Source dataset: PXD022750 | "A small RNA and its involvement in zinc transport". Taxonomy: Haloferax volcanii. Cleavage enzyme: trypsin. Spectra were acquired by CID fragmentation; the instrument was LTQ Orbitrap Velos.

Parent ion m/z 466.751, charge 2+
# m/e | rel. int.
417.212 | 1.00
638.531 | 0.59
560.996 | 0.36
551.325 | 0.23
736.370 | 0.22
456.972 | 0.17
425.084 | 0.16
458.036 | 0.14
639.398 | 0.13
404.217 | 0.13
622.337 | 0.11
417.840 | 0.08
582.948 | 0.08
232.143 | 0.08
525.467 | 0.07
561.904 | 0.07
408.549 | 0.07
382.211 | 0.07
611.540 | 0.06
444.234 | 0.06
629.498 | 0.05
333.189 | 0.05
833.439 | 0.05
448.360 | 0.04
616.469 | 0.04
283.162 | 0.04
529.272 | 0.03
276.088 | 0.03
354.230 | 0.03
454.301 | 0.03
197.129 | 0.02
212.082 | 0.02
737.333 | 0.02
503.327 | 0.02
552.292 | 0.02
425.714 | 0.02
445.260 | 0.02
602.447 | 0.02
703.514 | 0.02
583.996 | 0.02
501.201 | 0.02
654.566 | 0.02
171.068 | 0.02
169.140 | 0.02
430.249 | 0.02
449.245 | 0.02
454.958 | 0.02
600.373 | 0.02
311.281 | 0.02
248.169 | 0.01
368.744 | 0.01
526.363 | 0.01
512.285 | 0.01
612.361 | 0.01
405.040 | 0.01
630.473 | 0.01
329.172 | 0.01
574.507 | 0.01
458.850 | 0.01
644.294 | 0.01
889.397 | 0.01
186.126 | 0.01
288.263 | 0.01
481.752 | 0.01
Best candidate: VPNAFATGR
Est. probability: 99%
Not ruled out: none in contention
Modifications: none; Monoisotopic mass: 931.4876 Da; Matched intensity: 37%; Cleavages seen: 7 of 8; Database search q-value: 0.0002; Protein: Protease HtpX homolog (htpX, A0A6C0UMT3); Stretches of unproven order: G8-R9
Fragment assignments:
| m/z | ion |
|---|---|
| 169.140 | a2 |
| 197.129 | b2 |
| 232.143 | y2 |
| 333.189 | y3 |
| 382.211 | b4 |
| 404.217 | y4 |
| 417.212 | y8 2+ |
| 529.272 | b5 |
| 622.337 | y6 |
| 736.370 | y7 |
| 833.439 | y8 |